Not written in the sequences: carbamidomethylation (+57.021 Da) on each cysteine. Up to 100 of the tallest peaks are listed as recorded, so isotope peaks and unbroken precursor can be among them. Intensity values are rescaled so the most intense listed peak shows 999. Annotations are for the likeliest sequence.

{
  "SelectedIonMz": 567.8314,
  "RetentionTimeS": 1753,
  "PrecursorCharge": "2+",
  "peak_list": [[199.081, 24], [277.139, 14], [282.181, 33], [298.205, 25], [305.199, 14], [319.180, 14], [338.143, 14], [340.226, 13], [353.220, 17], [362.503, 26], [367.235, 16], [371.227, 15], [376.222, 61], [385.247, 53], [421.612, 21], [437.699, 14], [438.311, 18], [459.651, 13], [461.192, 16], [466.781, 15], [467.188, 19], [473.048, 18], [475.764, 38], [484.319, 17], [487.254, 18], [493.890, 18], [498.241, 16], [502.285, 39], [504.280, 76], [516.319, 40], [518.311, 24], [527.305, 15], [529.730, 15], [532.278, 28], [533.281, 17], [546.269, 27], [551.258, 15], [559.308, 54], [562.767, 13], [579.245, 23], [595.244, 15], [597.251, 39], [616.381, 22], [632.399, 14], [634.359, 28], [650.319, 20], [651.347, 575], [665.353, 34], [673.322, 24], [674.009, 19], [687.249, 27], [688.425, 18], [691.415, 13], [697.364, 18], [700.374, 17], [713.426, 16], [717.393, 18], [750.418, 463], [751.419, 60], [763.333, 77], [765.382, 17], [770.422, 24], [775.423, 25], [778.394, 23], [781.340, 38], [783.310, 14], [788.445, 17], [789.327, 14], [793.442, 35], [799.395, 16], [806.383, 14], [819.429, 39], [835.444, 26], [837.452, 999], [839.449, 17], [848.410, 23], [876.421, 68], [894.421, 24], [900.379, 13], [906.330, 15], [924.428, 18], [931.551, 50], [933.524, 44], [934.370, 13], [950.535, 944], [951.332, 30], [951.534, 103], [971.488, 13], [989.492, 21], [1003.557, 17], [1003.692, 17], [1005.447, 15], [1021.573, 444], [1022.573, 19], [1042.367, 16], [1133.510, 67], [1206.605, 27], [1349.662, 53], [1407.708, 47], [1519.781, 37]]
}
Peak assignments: 376.222 y4 | 504.280 y5 +Q | 651.347 y6 +F | 750.418 y7 +V | 837.452 y8 +S | 950.535 y9 +L | 1021.573 y10 +A | 385.247 b4 | 484.319 b5 +V | 487.254 y5-NH3 | 1003.557 y10-H2O | 502.285 y10-H2O^2+ | 367.235 b4-H2O | 751.419 y7 iso1 | 951.534 y9 iso1 | 1022.573 y10 iso1
Candidate peptides:
#1 IALSVFQAASK (near certain, 99%)
Calculated monoisotopic mass: 1133.6445 Da | Precursor mass error: +3.3 ppm | Matched intensity: 66% | Backbone bonds with an ion: 7 of 10 | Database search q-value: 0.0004 | Observed mass: 1133.648 Da | Order taken from the database: A8-K11

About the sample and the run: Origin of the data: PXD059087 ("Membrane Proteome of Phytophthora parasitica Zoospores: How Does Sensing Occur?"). Biological source: Phytophthora nicotianae. The study asks which membrane proteins of Phytophthora parasitica zoospores could mediate environmental sensing, and whether they are polarized between flagella and cell body. Flagella and cell bodies were separated by vortexing, enriched for membrane proteins, gel-fractionated into bands and analysed by label-free LC-MS/MS in four biological replicates per fraction. Proteins were cut into peptides with trypsin. Run on timsTOF Pro.